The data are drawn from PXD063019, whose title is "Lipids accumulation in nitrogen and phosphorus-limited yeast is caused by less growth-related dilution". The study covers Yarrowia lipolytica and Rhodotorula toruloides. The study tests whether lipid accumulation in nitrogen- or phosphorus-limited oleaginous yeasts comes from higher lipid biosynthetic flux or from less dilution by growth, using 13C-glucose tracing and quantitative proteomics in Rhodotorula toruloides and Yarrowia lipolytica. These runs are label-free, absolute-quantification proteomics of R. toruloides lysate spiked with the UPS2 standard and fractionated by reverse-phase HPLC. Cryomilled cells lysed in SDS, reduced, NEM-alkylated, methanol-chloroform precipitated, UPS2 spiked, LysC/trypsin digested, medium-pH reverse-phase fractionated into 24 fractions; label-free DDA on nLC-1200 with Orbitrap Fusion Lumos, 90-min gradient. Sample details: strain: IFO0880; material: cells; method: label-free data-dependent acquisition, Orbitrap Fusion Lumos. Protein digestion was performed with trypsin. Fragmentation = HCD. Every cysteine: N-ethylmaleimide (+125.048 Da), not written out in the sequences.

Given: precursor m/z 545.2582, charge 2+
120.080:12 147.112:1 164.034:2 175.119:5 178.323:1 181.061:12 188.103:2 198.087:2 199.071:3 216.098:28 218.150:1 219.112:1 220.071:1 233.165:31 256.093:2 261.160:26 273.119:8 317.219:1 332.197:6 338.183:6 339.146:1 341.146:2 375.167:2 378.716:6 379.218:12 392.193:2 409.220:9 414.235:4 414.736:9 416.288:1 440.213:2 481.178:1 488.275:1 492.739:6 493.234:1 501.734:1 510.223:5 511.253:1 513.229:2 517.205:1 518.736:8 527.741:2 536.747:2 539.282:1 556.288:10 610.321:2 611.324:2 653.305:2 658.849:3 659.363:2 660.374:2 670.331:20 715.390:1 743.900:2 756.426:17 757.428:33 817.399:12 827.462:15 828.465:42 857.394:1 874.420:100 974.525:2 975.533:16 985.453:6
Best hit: SQGFNFAYR, very strong
PTMs: none
Formula: C50H68N14O14
Precursor error: -1.9 ppm
Explained intensity: 45%
Bonds covered: 7 of 8
Explained peaks:
120.080 12 F immonium
147.112 1 ?
164.034 2 ?
175.119 5 y1
178.323 1 ?
181.061 12 ?
188.103 2 a2
198.087 2 b2-H2O
199.071 3 b2-NH3
216.098 28 b2
218.150 1 ?
219.112 1 int FA
220.071 1 ?
233.165 31 ?
256.093 2 b3-NH3
261.160 26 ?
273.119 8 b3
317.219 1 ?
332.197 6 ?
338.183 6 y2
339.146 1 ?
341.146 2 ?
375.167 2 ?
378.716 6 ?
379.218 12 ?
392.193 2 y3-NH3
409.220 9 y3
414.235 4 ?
414.736 9 ?
416.288 1 ?
440.213 2 ?
481.178 1 ?
488.275 1 ?
492.739 6 ?
493.234 1 y8-NH3(2+)
501.734 1 ?
510.223 5 ?
511.253 1 ?
513.229 2 ?
517.205 1 b5-NH3
518.736 8 ?
527.741 2 ?
536.747 2 p-NH3(2+)
539.282 1 ?
556.288 10 y4
610.321 2 ?
611.324 2 ?
653.305 2 y5-NH3
658.849 3 ?
659.363 2 ?
660.374 2 ?
670.331 20 y5
715.390 1 ?
743.900 2 ?
756.426 17 ?
757.428 33 ?
817.399 12 y6
827.462 15 ?
828.465 42 ?
857.394 1 y7-NH3
874.420 100 y7
974.525 2 ?
975.533 16 ?
985.453 6 y8-NH3
Probably co-isolated: IFAPNEVVAK, charge 2, m/z 544.31; its peaks: y1 147.112, y2 218.150, b2 261.160, y3 317.219, b3 332.197, y4 416.288, y7 756.426, y8 827.462, y9 974.525